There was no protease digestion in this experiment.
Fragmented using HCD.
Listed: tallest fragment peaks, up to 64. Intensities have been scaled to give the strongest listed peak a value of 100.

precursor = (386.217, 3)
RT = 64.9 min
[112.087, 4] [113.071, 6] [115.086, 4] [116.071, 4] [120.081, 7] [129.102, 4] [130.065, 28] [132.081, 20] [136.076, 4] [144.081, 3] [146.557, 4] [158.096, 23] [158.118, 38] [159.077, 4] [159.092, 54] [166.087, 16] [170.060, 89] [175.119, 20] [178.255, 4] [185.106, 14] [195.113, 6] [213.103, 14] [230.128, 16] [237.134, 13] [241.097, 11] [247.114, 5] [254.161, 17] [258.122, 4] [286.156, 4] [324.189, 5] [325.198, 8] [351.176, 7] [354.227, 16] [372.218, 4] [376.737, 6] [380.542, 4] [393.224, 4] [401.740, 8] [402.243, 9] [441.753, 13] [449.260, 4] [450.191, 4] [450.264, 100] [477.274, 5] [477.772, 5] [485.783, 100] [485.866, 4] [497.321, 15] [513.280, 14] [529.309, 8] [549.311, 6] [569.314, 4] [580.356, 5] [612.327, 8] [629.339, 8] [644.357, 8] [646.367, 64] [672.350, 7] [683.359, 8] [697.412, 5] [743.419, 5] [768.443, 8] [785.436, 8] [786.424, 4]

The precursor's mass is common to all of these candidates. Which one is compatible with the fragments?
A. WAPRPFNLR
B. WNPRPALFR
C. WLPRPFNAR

Choose A, WAPRPFNLR.

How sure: 99%
Peaks accounted for:
112.087: immonium R-NH3
120.081: immonium F
159.092: immonium W
175.119: y1
230.128: a2
254.161: internal PR
258.122: b2
324.189: y8 3+
325.198: internal APR
380.542: p-NH3 3+
393.224: y6-NH3 2+
401.740: y6 2+
402.243: y3
441.753: y7-NH3 2+
450.264: y7 2+
477.274: y8-NH3 2+
477.772: y8-NH3 2+ isotope
485.783: y8 2+
549.311: y4
612.327: internal PRPFN
629.339: y5-NH3
646.367: y5
785.436: y6-NH3